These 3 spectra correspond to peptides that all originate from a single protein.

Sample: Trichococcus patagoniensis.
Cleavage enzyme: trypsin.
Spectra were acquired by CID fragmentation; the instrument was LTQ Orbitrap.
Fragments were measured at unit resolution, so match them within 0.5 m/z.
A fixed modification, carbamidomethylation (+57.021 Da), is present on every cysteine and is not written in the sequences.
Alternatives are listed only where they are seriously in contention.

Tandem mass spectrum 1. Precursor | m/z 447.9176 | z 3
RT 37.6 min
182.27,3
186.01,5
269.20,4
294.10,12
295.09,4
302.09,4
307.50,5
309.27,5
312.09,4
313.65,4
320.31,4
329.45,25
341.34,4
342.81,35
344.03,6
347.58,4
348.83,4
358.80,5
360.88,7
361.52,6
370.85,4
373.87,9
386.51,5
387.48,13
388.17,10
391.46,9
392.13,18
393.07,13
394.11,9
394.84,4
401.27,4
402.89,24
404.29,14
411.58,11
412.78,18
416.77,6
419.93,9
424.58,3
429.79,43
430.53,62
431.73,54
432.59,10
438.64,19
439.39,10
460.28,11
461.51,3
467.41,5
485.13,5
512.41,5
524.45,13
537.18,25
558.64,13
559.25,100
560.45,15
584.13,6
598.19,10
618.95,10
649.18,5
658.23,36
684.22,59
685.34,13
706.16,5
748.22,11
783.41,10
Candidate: RFVGVVFQDFK
How sure: 99%
Peak labels: {"294.10": "y2", "342.81": "y5++", "392.13": "y6++ or y3-NH3", "460.28": "b4", "537.18": "y4", "559.25": "b5", "598.19": "b10++", "658.23": "b6", "684.22": "y5", "685.34": "y5 isotope", "783.41": "y6"}

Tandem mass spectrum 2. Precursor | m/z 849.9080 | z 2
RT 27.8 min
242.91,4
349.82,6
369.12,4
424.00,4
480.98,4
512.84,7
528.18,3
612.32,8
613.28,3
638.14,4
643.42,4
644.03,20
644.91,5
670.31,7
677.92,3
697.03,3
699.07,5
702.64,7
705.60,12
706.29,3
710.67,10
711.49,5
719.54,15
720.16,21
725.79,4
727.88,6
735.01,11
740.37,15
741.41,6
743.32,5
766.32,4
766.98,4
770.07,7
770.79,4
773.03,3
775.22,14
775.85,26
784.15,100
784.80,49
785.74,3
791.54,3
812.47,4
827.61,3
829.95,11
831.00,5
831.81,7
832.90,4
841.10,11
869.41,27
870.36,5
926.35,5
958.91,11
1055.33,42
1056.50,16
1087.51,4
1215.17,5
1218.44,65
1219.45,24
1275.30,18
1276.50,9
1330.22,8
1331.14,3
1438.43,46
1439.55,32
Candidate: IVRDQQEGEYGYEI
How sure: 99%
Peak labels: {"242.91": "y2-H2O", "369.12": "b3", "424.00": "y3", "480.98": "y4", "612.32": "b5", "613.28": "b5 isotope", "644.03": "y5", "644.91": "y5 isotope", "710.67": "b12-H2O++", "719.54": "b12++", "740.37": "b6", "741.41": "b6 isotope", "773.03": "y6", "775.22": "b13-H2O++", "784.15": "b13++ or y13-H2O++", "829.95": "y7", "831.00": "y7 isotope", "869.41": "b7", "870.36": "b7 isotope", "926.35": "b8", "958.91": "y8", "1055.33": "b9", "1056.50": "b9 isotope", "1215.17": "y10", "1218.44": "b10", "1219.45": "b10 isotope", "1275.30": "b11", "1276.50": "b11 isotope", "1330.22": "y11", "1331.14": "y11 isotope", "1438.43": "b12", "1439.55": "b12 isotope"}

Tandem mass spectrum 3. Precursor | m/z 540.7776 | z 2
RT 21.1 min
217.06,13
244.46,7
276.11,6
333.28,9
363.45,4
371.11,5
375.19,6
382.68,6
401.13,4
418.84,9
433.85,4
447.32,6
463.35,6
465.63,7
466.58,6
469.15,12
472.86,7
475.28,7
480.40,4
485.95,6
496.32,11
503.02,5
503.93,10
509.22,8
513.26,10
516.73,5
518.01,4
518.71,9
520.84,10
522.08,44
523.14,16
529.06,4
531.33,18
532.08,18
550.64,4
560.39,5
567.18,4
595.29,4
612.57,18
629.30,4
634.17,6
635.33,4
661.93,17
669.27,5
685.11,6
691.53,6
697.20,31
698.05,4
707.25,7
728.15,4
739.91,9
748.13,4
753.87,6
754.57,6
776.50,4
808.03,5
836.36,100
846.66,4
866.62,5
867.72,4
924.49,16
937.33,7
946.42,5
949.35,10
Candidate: MIEM[Oxidation]LNVSK
How sure: 99%
Peak labels: {"217.06": "a2", "333.28": "y3", "418.84": "y7++", "503.02": "b4-H2O", "634.17": "b5", "707.25": "y6", "836.36": "y7", "949.35": "y8"}

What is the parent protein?
Cell division ATP-binding protein FtsE (ftsE, A0A2T5IMJ0).

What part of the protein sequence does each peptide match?
MIEMLNVSK (1-9), RFVGVVFQDFK (79-89), IVRDQQEGEYGYEI (215-228).

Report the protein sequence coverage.
The peptides include 34 of the 228 residues of the protein (15%).